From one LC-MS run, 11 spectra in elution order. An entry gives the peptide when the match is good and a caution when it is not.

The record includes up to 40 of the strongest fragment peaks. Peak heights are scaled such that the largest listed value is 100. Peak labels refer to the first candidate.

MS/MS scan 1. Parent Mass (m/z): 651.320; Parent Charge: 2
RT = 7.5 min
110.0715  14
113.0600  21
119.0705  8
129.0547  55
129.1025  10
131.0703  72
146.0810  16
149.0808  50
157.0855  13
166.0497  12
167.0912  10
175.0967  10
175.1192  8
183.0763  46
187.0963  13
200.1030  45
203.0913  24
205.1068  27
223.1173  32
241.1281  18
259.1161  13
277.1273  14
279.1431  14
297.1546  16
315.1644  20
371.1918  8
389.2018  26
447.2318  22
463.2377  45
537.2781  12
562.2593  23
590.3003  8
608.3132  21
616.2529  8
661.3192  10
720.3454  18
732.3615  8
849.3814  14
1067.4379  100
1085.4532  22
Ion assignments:
mz,ion
175.12,y1
720.35,y6
849.38,y7
562.26,b5-18
110.07,Imm-H
Best hit: LAEHEATC(cam)VNR as its M+2 isotope [0.60]

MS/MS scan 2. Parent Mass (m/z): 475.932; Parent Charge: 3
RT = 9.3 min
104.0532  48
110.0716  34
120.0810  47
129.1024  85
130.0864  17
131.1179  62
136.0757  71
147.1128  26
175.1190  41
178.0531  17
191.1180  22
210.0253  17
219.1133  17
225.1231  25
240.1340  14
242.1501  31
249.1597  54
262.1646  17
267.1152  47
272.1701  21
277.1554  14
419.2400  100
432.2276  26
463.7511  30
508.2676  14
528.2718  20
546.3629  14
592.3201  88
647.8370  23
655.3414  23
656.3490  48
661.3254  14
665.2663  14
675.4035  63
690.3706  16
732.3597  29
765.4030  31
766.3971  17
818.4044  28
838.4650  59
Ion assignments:
mz,ion
175.12,y1
272.17,y2
419.24,y3
463.75,y7^2
528.27,y8^2
592.32,y9^2
656.35,y10^2
242.15,b2
647.84,y10-17^2
225.12,b2-17
110.07,Imm-H
120.08,Imm-F
Best hit: IQKEHRVDFPR as its M+1 isotope [0.99]

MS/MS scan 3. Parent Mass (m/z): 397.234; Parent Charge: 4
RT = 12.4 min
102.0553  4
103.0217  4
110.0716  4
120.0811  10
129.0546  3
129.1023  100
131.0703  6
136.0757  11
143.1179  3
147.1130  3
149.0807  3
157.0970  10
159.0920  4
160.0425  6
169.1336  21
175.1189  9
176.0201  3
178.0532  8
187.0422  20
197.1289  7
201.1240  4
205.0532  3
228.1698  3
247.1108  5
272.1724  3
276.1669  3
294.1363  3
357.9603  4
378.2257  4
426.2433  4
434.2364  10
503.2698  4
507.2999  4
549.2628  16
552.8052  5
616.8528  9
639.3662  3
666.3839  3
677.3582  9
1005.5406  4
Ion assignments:
mz,ion
175.12,y1
276.17,y2
434.24,y4
549.26,y5
677.36,y6
1005.54,y9
503.27,y9^2
552.81,y10^2
616.85,y11^2
666.38,y12^2
357.96,y13^4
157.10,b2
129.10,a2
169.13,int VP-28
197.13,int VP
201.12,int VT
228.17,int VK
Best hit: GVPVKVTNIKDGTTR as its M+1 isotope [0.99]

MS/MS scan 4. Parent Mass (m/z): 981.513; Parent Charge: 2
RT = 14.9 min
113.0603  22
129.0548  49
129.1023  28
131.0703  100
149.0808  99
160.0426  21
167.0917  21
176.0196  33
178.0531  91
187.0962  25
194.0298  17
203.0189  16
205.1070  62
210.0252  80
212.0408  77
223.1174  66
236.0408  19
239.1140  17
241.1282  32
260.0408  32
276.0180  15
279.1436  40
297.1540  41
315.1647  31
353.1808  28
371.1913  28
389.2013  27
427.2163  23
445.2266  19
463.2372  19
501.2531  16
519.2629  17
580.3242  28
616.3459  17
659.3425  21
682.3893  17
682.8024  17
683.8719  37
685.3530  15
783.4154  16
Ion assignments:
mz,ion
129.10,y1-18
685.35,b13-17^2
Best hit: SSTARPELPAYRGC(cam)LRK [0.35]

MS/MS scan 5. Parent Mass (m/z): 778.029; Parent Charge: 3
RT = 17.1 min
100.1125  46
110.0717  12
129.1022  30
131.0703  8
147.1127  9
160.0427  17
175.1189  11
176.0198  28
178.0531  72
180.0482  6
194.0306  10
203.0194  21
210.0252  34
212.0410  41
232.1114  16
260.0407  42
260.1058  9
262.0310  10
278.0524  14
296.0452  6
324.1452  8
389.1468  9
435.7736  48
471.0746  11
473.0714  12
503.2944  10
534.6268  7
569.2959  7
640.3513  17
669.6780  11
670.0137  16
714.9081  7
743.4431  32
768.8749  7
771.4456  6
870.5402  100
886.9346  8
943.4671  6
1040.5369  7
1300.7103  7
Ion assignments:
mz,ion
175.12,y1
503.29,y5
640.35,y6
1040.54,y10
260.11,b2
389.15,b3
232.11,a2
110.07,Imm-H
Best hit: C(cam)VEWEKEEGGSTEAVHSGLAR as its M+1 isotope [0.90]

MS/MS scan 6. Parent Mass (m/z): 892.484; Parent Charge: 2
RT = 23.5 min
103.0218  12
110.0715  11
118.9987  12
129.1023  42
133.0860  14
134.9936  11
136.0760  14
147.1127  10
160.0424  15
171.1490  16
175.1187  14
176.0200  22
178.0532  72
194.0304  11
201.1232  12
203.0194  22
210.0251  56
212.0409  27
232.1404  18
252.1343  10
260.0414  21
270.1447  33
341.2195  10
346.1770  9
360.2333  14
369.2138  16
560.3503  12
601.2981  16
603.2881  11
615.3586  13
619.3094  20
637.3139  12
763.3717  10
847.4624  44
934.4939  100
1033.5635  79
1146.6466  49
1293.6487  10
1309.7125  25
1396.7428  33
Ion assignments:
mz,ion
175.12,y1
232.14,y2
360.23,y3
560.35,y5
847.46,y8
934.49,y9
1033.56,y10
1146.65,y11
1309.71,y12
1396.74,y13
201.12,b2
637.31,b6
270.14,b3-18
369.21,b4-18
619.31,b6-18
136.08,Imm-Y
Best hit: LSSVSYLVSGTESIKGR as its M+1 isotope [0.99]

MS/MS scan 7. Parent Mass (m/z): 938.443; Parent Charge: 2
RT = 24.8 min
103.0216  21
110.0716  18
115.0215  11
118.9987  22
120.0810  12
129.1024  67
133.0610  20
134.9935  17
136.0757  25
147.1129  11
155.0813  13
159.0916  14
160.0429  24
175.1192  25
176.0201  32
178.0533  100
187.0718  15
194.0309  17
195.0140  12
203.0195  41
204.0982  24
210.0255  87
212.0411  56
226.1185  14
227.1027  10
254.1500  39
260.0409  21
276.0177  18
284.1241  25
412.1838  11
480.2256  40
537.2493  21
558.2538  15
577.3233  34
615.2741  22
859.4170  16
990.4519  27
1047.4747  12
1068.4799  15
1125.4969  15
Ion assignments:
mz,ion
133.06,y1
204.10,y2
558.25,y6
615.27,y7
1068.48,y12
1125.50,y13
187.07,y2-17
254.15,b3-18
Best hit: GTIPGPPMGPGPAMGPEGAAN [0.90]

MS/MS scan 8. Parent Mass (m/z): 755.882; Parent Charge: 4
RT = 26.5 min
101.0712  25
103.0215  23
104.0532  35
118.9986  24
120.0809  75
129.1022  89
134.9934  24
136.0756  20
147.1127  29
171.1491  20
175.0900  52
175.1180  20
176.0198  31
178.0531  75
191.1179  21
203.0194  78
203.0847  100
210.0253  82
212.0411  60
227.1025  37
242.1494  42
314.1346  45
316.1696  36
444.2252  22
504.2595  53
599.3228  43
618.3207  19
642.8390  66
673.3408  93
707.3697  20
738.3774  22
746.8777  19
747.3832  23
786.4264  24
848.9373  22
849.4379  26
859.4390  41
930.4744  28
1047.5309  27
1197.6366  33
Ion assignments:
mz,ion
147.11,y1
1197.64,y11
599.32,y11^2
642.84,y12^2
504.26,y14^3
848.94,y16^2
859.44,y23^3
203.08,b2
316.17,b3
444.23,b4
786.43,b7
1047.53,b9
129.10,y1-18
746.88,y14-18^2
175.09,a2
227.10,int PE
242.15,int IQ
314.13,int PES
101.07,Imm-Q
104.05,Imm-M
120.08,Imm-F
747.38,y14-18^2 13C
849.44,y16^2 13C
Best hit: MAIQVDKFNFESVPESPGEKGHFANLK as its M+1 isotope [0.90]

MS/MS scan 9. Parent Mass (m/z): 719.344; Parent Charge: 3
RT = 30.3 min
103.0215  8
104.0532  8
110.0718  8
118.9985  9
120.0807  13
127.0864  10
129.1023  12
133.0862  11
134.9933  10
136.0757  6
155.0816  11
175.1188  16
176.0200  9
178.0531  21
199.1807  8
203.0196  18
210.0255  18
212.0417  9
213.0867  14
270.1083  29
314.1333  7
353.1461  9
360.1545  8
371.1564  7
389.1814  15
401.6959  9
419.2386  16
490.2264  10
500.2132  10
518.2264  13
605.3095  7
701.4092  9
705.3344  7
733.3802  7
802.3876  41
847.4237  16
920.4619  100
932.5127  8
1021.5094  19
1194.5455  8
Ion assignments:
mz,ion
175.12,y1
705.33,y6
802.39,y7
401.70,y7^2
360.15,b4
733.38,b7
104.05,Imm-M
120.08,Imm-F
Best hit: GSQSLLFPDTSSMPGLAC(cam)ER as its M+3 isotope [0.90]

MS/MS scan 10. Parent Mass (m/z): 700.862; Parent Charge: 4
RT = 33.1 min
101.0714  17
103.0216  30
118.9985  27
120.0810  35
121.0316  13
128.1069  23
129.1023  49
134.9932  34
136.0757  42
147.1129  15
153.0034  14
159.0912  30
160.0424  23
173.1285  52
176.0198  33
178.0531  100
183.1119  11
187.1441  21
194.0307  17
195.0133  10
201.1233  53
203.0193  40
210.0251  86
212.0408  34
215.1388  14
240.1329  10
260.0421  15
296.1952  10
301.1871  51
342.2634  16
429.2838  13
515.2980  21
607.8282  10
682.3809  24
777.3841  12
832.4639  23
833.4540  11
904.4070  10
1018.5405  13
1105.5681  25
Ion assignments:
mz,ion
147.11,y1
301.19,y3
429.28,y4
832.46,y7
1018.54,y8
1105.57,y9
201.12,b2
129.10,y1-18
183.11,b2-18
296.20,b3-18
173.13,a2
101.07,Imm-Q
120.08,Imm-F
136.08,Imm-Y
159.09,Imm-W
Best hit: VTITC(cam)KASQDINSYLSWFQQKPGK as its M+1 isotope [0.80] / VTISC(cam)KASQDINSYLTWFQQKPGK as its M+1 isotope [0.10]

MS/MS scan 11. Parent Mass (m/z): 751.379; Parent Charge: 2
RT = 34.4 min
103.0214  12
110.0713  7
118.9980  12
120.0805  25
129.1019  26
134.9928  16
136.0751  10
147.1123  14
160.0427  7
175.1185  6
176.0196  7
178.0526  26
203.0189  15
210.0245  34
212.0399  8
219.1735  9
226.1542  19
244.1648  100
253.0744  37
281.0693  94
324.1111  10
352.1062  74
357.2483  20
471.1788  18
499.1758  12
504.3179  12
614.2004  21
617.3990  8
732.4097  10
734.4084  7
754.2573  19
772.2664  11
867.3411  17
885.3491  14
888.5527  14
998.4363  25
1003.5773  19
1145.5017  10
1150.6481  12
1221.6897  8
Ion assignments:
mz,ion
147.11,y1
244.16,y2
357.25,y3
504.32,y4
617.40,y5
888.55,y8
1003.58,y9
1150.65,y10
1221.69,y11
281.07,b2
352.11,b3
499.18,b4
614.20,b5
772.27,b7
885.35,b8
998.44,b9
1145.50,b10
129.10,y1-18
226.15,y2-18
754.26,b7-18
867.34,b8-18
253.07,a2
324.11,a3
471.18,a4
110.07,Imm-H
120.08,Imm-F
Best hit: C(pyrocam)HAFDGTILFLPK [0.75]

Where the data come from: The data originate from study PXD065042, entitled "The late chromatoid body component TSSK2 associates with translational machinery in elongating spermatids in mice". In terms of species, the sample is from Mus musculus. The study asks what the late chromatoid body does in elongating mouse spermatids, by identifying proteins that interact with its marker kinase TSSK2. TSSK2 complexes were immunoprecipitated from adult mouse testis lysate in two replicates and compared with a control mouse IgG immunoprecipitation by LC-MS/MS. Testis lysate in 1% Triton X-100; co-IP with anti-TSSK2 or mouse IgG on Protein G Dynabeads; on-bead digestion; nano-LC C18 40 min gradient; Q Exactive HF DDA top-10 HCD; Mascot/Proteome Discoverer search. Sample conditions: strain: C57BL/6; material: testis lysate; treatment: anti-TSSK2 immunoprecipitation; extract: co-immunoprecipitation on Protein G beads. Digestion of the proteins employed trypsin. The fragmentation method was HCD, and the measurements were made on Q Exactive HF.